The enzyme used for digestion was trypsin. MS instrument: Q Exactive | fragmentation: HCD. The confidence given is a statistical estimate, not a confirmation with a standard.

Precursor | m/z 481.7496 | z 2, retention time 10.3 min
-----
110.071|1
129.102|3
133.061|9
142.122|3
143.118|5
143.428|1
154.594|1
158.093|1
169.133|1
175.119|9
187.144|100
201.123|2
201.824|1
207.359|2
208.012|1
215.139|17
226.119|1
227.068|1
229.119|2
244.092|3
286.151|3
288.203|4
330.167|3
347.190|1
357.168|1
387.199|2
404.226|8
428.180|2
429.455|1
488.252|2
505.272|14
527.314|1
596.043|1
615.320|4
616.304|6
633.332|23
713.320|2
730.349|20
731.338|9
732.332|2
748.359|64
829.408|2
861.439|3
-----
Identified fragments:
187.144 → a2
748.359 → y6
633.332 → y5
730.349 → y6-H2O
215.139 → b2
505.272 → y4
731.338 → y6-NH3
175.119 → y1
404.226 → y3
616.304 → y5-NH3
615.320 → y5-H2O
330.167 → b3
244.092 → internal DQ
286.151 → y2-NH3
861.439 → y7
229.119 → internal LD
387.199 → y3-NH3
201.123 → internal LD-CO
158.093 → y1-NH3
Assignment: TLDQTTQR
Posterior probability: 99%
Modified residues: none
Mass error: +1.8 ppm
Backbone bonds with an ion: 6 of 7
Measured neutral mass: 961.485 Da